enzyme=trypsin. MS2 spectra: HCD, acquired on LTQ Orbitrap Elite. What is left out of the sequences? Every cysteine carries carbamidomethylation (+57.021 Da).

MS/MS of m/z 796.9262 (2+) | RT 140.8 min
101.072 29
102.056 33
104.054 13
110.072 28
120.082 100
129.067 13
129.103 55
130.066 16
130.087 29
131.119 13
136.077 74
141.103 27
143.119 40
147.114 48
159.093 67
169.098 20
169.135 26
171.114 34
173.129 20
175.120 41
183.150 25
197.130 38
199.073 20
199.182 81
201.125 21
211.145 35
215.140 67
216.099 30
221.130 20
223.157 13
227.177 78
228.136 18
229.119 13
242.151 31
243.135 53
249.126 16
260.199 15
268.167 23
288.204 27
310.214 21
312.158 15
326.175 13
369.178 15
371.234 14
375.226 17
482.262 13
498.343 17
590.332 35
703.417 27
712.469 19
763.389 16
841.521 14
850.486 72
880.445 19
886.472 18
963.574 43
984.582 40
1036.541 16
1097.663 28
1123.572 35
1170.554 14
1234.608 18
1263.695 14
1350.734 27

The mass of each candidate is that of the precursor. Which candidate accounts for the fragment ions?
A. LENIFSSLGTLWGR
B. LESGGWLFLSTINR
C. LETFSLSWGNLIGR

B, LESGGWLFLSTINR.

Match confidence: secure, 99%
Fragment assignments: 102.056 E immonium, 120.082 F immonium, 159.093 W immonium, 175.120 y1+, 215.140 a2+, 243.135 b2+, 312.158 b3-H2O+, 369.178 b4-H2O+, 590.332 y5+, 703.417 y6+, 850.486 y7+, 963.574 y8+, 1263.695 y11+, 1350.734 y12+
Probably mixed in: LLIQSGVYDQVVEK/2 at m/z 795.95, with 147.114 y1+, 227.177 b2+, 375.226 y3+, 880.445 y7+, 1036.541 y9+, 1123.572 y10+